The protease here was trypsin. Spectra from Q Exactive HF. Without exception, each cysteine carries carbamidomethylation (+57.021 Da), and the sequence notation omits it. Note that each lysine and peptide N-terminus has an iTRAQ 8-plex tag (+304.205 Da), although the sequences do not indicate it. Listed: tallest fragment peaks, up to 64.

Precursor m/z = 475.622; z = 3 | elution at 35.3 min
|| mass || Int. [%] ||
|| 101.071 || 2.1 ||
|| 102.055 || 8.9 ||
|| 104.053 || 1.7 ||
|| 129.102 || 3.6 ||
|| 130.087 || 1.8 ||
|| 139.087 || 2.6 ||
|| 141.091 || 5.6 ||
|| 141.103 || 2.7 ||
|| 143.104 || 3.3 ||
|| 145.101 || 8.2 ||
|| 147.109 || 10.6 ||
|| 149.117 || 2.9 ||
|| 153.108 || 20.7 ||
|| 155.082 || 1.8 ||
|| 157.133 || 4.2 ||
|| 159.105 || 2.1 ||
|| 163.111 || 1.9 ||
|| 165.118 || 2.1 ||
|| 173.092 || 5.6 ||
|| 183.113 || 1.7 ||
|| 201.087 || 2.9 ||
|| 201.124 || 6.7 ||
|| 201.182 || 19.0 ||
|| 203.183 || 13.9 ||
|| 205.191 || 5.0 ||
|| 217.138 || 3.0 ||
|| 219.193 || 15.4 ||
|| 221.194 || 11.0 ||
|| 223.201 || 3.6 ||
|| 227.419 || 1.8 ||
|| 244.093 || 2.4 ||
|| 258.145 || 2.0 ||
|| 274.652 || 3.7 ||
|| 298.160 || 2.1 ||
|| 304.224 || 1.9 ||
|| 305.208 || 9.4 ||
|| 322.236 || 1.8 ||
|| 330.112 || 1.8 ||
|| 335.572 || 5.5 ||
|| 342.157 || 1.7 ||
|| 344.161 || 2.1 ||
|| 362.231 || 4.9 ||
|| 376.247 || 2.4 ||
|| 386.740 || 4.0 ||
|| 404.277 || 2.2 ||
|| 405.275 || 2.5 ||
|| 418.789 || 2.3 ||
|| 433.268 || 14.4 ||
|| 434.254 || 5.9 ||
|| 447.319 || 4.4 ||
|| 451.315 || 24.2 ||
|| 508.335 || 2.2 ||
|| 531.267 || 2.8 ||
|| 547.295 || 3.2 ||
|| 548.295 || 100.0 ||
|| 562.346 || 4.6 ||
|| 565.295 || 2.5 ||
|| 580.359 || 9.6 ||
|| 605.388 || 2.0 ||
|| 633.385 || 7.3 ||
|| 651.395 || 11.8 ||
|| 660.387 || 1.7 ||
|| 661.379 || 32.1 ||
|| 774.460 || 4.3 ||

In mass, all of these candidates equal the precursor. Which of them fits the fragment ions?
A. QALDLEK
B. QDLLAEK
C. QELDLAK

Best fit: B
Ion matches (b and y): 3 for A, 7 for B and 2 for C.

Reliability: confident, 98%
Peak identities: 548.295 b2+; 661.379 b3+; 451.315 y1+; 433.268 b1+; 651.395 y3+; 580.359 y2+; 305.208 tag ion; 102.055 E immonium; 633.385 a3+; 173.092 int(AE-CO); 562.346 y2-H2O+; 774.460 b4+; 201.087 int(AE); 531.267 b2-NH3+; 405.275 a1+; 101.071 Q immonium